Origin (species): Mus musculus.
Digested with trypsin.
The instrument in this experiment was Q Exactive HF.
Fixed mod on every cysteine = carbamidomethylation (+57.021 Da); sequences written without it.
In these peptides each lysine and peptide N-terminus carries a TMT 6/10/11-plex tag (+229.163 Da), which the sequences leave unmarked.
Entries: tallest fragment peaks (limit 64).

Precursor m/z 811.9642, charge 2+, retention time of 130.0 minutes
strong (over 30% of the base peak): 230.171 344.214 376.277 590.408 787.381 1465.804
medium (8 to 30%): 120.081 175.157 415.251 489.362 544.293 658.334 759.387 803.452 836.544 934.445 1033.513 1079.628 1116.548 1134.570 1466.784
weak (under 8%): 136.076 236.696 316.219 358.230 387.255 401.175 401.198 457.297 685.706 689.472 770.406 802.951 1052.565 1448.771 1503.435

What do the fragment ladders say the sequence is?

Precursor m/z 811.9642 at 2+ works out to 1621.914 Da neutral mass.

From the C-terminus, the y series, with water plus one proton (19.018) as its origin:
y1 376.277: +357.259 = K(+229.16)
y2 489.362: +113.085 = L/I
y3 590.408: +101.046 = T
y4 689.472: +99.064 = V
y5 836.544: +147.072 = F
y7 1079.628: +243.084 = possibly D + Q, or E + N, or G + W (order not shown)
Interval from the last y ion to the full peptide (MH+): 543.29 = possibly Q + W, after taking off the terminal +229.16 (order not shown)

The b series goes from the N-terminus, and its starting value is a proton (1.007):
b1 344.214: +343.207 = N with the terminal +229.16
b2 415.251: +71.037 = A
b3 544.293: +129.042 = E
b4 658.334: +114.041 = N
b5 787.381: +129.047 = E
b6 934.445: +147.064 = F
b7 1033.513: +99.068 = V
b8 1134.570: +101.057 = T
Spacing between the final b ion and MH+ minus water: 470.34 = possibly K(+229.16) + L/I (order not shown)

The peptide assignment is NAENEFVTIK, for which the calculated mass is 1621.908 Da. The steps do not tell L from I, so the letters chosen there are not shown by the ladders.

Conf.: near certain
Fragment matches: 120.081 -> imm F, 230.171 -> tag ion, 316.219 -> a1, 344.214 -> b1, 376.277 -> y1, 387.255 -> a2, 415.251 -> b2, 489.362 -> y2, 544.293 -> b3, 590.408 -> y3, 658.334 -> b4, 689.472 -> y4, 759.387 -> a5, 787.381 -> b5, 802.951 -> precursor-H2O++, 803.452 -> precursor-NH3++, 836.544 -> y5, 934.445 -> b6, 1033.513 -> b7, 1079.628 -> y7, 1116.548 -> b8-H2O, 1134.570 -> b8